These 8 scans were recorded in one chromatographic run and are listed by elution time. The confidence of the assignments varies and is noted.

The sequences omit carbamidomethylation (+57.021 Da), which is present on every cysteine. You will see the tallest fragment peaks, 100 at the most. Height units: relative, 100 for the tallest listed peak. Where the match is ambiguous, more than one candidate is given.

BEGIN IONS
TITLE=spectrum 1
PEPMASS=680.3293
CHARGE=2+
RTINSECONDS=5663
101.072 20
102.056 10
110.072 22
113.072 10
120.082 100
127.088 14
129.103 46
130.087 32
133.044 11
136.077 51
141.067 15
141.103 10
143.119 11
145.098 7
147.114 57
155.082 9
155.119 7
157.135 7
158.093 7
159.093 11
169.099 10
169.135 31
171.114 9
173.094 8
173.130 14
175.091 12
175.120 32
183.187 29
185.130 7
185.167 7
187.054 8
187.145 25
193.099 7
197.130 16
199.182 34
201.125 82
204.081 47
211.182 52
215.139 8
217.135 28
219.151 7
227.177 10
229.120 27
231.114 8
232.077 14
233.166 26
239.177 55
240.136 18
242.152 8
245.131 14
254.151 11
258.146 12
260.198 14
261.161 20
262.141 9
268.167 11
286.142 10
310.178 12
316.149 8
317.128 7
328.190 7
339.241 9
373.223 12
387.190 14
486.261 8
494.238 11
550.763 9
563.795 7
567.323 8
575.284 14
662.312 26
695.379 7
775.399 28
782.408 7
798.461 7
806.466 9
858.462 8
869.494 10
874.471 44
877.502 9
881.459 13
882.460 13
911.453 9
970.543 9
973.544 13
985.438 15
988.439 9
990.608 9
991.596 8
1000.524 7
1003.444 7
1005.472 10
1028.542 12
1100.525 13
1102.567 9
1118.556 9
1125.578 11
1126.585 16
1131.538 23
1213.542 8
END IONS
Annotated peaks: no ion series assigned
Candidate: unidentified
Precursor neutral mass: 1358.644 Da

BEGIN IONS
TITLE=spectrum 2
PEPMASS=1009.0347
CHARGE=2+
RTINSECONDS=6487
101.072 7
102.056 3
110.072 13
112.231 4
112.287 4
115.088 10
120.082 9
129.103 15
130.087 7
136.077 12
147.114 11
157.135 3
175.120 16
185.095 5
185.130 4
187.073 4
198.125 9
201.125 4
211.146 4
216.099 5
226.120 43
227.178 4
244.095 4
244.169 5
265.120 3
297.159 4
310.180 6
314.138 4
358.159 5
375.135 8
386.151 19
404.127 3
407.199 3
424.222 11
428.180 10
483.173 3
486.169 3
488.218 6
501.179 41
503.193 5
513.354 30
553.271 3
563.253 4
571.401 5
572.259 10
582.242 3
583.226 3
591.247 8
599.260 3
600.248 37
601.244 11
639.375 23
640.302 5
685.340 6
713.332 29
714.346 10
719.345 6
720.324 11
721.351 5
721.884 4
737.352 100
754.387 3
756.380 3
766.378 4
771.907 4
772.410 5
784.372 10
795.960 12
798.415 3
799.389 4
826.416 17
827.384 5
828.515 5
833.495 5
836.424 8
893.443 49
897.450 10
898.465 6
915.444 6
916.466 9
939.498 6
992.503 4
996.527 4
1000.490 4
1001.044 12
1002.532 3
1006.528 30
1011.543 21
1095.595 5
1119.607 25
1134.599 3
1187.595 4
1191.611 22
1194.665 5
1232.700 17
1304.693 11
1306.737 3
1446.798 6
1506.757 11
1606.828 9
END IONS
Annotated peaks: 147.114 y1 +K; 310.180 y2 +Y; 424.222 y3 +N; 553.271 y4 +E; 640.302 y5 +S; 737.352 y6 +P; 836.424 y7 +V; 893.443 y8 +G; 1006.528 y9 +I; 1119.607 y10 +I; 1232.700 y11 +I; 1446.798 y13 +DV; 1606.828 y14 +C; 916.466 y16(2+) +PQ; 185.130 b2 +LA; 784.372 b7; 897.450 b8 +I; 129.103 y1-18; 130.087 y1-17; 407.199 y3-17; 719.345 y6-18; 720.324 y6-17; 157.135 a2; 756.380 a7; 297.159 internal-APQ; 314.138 internal-PSE; 375.135 internal-CDV; 386.151 internal-PQC; 404.127 internal-QCD; 428.180 internal-PSEN; 488.218 internal-CDVI; 501.179 internal-PQCD; 503.193 internal-QCDV; 591.247 internal-PSENY; 600.248 internal-PQCDV; 713.332 internal-PQCDVI; 101.072 imm. Q; 102.056 imm. E; 136.077 imm. Y
Candidate: LAPQCDVIIIGVPSENYK at M+1
Estimated probability: 99%
Precursor neutral mass: 2016.055 Da (M+1 peak); Order taken from the database: L1-A2, P3-Q4, D6-V7

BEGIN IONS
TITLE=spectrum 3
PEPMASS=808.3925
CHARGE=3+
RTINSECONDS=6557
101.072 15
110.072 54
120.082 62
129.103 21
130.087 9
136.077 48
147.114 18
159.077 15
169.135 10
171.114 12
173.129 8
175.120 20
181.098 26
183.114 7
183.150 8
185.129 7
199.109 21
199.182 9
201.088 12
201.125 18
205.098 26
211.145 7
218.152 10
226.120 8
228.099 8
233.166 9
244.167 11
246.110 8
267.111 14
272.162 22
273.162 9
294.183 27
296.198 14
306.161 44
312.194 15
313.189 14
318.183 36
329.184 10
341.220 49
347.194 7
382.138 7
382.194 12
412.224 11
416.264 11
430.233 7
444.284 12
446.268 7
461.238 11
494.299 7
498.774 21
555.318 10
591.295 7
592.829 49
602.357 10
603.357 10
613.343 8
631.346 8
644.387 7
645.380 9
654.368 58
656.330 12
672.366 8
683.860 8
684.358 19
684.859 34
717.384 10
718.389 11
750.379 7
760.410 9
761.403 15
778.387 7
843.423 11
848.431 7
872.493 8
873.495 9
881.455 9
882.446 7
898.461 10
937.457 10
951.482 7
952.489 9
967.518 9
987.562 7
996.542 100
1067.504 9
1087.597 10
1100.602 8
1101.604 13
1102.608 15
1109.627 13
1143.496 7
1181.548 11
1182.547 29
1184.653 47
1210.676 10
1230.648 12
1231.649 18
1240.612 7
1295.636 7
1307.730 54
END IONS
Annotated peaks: 175.120 y1 +R; 306.161 y2 +M; 591.295 y5 +VAD; 761.403 y7 +GI; 898.461 y8 +H; 1240.612 y11 +DLN; 843.423 y16(2+); 937.457 y18(2+) +GM; 159.077 b2 +SA; 272.162 b3 +I; 1182.547 b12; 1067.504 y20-17(2+); 244.167 a3; 110.072 imm. H; 136.077 imm. Y
Candidate: SAIYNGMSTSGLDLNHGIVADMR at M+1
Estimated probability: 85%
Competing matches: SAIYN[+0.9840]GMSTSGLDLNHGIVADMR - 5%
The 1 Da shift has two readings: isotope or deamidation.
Precursor neutral mass: 2422.156 Da (M+1 peak); Order taken from the database: S1-A2, Y4-N5, G6-M7, S8-L12, D13-N15, G17-I18, V19-D21

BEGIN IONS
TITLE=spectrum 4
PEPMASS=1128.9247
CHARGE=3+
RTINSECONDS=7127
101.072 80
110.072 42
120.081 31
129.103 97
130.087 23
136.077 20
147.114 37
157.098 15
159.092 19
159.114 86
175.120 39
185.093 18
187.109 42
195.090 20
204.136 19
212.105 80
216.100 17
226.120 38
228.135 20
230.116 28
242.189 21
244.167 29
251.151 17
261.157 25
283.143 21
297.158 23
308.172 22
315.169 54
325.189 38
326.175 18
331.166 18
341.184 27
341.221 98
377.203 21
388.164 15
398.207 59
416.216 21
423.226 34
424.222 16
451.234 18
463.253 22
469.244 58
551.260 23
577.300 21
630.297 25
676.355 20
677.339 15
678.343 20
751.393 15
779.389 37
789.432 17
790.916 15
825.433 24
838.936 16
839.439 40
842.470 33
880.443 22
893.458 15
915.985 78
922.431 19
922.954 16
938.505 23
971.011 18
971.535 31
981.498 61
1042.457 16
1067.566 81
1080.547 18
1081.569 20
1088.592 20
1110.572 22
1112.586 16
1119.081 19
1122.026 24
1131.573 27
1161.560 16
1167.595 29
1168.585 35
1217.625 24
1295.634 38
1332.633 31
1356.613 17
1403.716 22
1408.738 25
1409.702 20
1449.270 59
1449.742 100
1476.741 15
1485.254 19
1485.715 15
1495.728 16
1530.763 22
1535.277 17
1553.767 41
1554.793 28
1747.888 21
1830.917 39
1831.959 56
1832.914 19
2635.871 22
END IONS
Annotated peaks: 147.114 y1 +K; 261.157 y2 +N; 463.253 y4 +TT; 577.300 y5 +N; 678.343 y6 +T; 779.389 y7 +T; 880.443 y8 +T; 981.498 y9 +T; 1080.547 y10 +V; 1167.595 y11 +S; 1295.634 y12 +Q; 1408.738 y13 +I; 1830.917 y17; 915.985 y17(2+); 1449.270 y26(2+); 1535.277 y28(2+) +TA; 187.109 b2 +SV; 315.169 b3 +Q; 416.216 b4 +T; 1553.767 b14; 1747.888 b16 +PP; 129.103 y1-18; 130.087 y1-17; 331.166 y6-17(2+); 297.158 b3-18; 398.207 b4-18; 469.244 b5-18; 159.114 a2; 325.189 internal-PQV; 326.175 internal-PLD; 341.221 internal-QVL; 388.164 internal-YSH; 423.226 internal-PPLD; 101.072 imm. Q; 110.072 imm. H; 136.077 imm. Y
Candidate: SVQTAPQVLYSHIEPPLDIQSVTTTTNTTNK at M+1
Estimated probability: 65%
Competing matches: SVQTAPQ[+0.9840]VLYSHIEPPLDIQSVTTTTNTTNK - 30%
The 1 Da shift has two readings: isotope or deamidation.
Precursor neutral mass: 3383.752 Da (M+1 peak)

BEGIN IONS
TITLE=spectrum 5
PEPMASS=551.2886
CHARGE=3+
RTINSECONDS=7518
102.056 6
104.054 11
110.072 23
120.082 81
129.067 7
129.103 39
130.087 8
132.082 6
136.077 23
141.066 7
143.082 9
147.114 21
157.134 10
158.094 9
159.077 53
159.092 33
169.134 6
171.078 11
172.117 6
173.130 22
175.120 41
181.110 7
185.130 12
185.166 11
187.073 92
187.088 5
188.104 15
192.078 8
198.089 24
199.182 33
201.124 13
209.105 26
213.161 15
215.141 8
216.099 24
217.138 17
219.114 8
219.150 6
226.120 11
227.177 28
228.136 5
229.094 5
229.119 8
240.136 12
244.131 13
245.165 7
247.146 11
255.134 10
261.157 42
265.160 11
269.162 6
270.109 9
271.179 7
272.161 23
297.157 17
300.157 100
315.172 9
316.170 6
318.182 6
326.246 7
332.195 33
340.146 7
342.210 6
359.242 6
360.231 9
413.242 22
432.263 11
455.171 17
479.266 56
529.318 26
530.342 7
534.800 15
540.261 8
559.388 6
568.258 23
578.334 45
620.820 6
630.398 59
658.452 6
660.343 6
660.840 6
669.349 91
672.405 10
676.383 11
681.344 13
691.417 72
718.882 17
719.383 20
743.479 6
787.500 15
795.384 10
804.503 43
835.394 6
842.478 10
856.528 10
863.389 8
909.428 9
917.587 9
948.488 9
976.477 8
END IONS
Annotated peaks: 175.120 y1 +R; 432.263 y4 +SGL; 529.318 y5 +P; 265.160 y5(2+); 676.383 y6 +F; 620.820 y12(2+); 669.349 y13(2+) +P; 718.882 y14(2+) +V; 216.099 b2 +NT; 315.172 b3 +V; 863.389 b9; 976.477 b10 +L; 158.094 y1-17; 271.179 y2-17; 660.343 y13-18(2+); 660.840 y13-17(2+); 198.089 b2-18; 297.157 b3-18; 188.104 a2; 835.394 a9; 948.488 a10; 272.161 internal-SAL; 120.082 imm. F; 719.383 y14(2+) 13C
Candidate: NTVPGDVSALFPSGLR, carrying a sodium ion in place of a proton (+21.982 Da) at an undetermined site
Estimated probability: 90%
Precursor neutral mass: 1650.844 Da

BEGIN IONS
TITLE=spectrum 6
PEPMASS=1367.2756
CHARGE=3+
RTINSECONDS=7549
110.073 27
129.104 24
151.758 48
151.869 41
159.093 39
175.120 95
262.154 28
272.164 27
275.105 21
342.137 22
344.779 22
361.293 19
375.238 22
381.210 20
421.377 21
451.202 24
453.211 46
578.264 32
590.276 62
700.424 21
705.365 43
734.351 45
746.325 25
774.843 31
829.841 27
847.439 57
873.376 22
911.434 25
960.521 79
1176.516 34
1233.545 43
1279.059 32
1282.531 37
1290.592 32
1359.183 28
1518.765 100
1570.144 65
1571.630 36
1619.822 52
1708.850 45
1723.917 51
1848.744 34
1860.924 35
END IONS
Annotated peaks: 175.120 y1 +R; 453.211 y3 +YD; 590.276 y4 +H; 1176.516 y9; 1233.545 y10 +G; 1570.144 y27(2+); 734.351 b7; 847.439 b8 +I; 960.521 b9 +L; 829.841 y14-17(2+); 129.104 a2; 705.365 internal-PEDHIL; 110.073 imm. H; 159.093 imm. W
Candidate: VGVPEDHILPGSVEDNFWEMGDQGPCGPCSEIHYDR at M+1
Estimated probability: 60%
Precursor neutral mass: 4098.805 Da (M+1 peak)

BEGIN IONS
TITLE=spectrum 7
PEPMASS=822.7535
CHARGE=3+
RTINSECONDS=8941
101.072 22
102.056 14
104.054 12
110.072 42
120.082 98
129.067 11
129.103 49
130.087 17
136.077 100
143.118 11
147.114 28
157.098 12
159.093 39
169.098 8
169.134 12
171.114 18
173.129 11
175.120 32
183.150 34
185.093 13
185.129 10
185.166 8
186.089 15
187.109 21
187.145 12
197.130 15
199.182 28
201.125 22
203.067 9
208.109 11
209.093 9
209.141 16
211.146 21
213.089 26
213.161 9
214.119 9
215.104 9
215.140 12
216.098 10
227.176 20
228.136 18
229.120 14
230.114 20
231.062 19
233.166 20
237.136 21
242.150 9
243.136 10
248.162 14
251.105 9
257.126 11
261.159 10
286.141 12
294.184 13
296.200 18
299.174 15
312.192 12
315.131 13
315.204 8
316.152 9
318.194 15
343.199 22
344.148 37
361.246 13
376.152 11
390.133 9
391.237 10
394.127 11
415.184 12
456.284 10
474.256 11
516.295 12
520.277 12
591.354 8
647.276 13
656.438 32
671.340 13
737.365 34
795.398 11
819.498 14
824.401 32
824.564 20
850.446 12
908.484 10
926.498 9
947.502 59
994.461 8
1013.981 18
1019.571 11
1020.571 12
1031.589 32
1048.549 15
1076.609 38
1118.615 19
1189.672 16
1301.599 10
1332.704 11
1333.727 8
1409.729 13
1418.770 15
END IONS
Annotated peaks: 147.114 y1 +K; 248.162 y2 +T; 361.246 y3 +I; 656.438 y6 +PVV; 819.498 y7 +Y; 1031.589 y9 +PD; 516.295 y9(2+); 1118.615 y10 +S; 1332.704 y12 +DV; 231.062 b2 +DD; 344.148 b3 +L; 415.184 b4 +A; 129.103 y1-18; 130.087 y1-17; 647.276 b6-18; 203.067 a2; 316.152 a3; 286.141 internal-AVD; 296.200 internal-PVV; 376.152 internal-PDY; 671.340 internal-PDYPVV; 136.077 imm. Y
Candidate: DDLASYLGQ[+0.9840]AVDVSPDYPVVITK
Estimated probability: 50%
Competing matches: DDLASYLGQAVDVSPDYPVVITK at M+1 - 40%
The 1 Da shift has two readings: isotope or deamidation.
Precursor neutral mass: 2465.239 Da

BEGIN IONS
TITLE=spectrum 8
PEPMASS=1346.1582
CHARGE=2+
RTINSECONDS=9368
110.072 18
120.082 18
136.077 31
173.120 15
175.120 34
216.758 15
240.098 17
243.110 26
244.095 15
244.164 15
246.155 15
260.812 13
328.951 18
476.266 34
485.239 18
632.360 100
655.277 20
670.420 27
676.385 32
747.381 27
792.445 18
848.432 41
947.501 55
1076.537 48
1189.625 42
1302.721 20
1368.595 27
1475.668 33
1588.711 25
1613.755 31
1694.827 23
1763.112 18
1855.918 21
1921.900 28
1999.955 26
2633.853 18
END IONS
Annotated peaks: 175.120 y1 +R; 246.155 y2 +A; 476.266 y4 +MV; 632.360 y6 +GV; 747.381 y7 +D; 848.432 y8 +T; 947.501 y9 +V; 1076.537 y10 +E; 1189.625 y11 +L; 1302.721 y12 +I; 485.239 b4; 243.110 internal-NQ; 244.095 internal-EN; 120.082 imm. F
Candidate: IENQQGVN[+0.9840]NFDEILEVTDGVMVAR
Estimated probability: 40%
Competing matches: IENQQGVNN[+0.9840]FDEILEVTDGVMVAR - 35%; IENQQ[+0.9840]GVNNFDEILEVTDGVMVAR - 5%; IENQQGVNNFDEILEVTDGVMVAR at M+1 - 5%
The 1 Da shift has two readings: isotope or deamidation.
Precursor neutral mass: 2690.302 Da

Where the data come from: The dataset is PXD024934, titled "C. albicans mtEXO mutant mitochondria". Sample: Candida albicans. Sample conditions: material: isolated mitochondria; extract: FASP trypsin digest. The digestion used trypsin. Fragmentation was carried out by HCD, with LTQ Orbitrap Elite as the instrument.